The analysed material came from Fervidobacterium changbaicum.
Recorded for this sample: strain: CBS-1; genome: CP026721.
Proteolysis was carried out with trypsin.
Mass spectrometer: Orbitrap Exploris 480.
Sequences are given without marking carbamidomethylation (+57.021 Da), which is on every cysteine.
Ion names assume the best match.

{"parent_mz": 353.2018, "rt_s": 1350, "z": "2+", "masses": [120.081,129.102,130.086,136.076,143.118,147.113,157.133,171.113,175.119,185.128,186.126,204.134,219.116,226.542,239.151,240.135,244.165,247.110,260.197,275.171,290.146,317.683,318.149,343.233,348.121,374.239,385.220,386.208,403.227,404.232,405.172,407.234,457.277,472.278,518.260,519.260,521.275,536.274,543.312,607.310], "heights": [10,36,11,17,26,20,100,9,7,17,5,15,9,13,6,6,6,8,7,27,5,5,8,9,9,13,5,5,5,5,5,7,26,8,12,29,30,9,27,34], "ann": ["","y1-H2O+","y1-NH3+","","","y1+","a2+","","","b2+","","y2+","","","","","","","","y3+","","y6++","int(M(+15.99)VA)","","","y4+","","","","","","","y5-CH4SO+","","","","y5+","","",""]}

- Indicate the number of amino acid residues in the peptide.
  Residues: 7.

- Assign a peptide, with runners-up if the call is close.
  AIM(+15.99)VAGK
Conf.: 0.99
Next best: nothing close

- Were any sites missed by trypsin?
  No missed sites.

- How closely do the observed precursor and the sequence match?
  Expected m/z 353.2018; deviation -0.1 ppm.